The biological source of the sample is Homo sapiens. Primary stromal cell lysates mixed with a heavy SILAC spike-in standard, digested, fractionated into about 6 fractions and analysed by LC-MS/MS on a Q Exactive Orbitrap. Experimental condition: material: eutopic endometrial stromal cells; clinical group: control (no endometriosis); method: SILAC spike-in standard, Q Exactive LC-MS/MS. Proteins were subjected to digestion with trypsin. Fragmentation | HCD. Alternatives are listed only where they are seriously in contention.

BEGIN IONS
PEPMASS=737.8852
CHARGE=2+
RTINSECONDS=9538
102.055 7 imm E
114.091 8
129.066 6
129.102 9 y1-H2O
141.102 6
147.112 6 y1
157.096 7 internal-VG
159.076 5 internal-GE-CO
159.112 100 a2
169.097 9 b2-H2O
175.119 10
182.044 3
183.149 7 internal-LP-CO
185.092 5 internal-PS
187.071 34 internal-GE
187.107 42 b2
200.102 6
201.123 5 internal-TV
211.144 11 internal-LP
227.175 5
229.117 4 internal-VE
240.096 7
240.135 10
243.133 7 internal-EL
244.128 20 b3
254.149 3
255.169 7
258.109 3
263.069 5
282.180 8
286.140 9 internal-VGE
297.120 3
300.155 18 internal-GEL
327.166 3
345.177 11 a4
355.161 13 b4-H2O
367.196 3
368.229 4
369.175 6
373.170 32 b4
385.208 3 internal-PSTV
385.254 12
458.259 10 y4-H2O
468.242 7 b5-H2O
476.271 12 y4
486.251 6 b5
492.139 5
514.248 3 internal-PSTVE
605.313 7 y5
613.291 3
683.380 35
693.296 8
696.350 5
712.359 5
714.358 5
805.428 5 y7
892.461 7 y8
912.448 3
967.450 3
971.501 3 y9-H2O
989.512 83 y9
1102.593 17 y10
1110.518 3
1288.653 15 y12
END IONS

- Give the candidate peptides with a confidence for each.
  1) SVGELPSTVESLQ[Deamidated]K | almost certain

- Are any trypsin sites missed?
  No missed sites.

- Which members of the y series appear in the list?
  y1, y4, y5, y7, y8, y9, y10 and y12.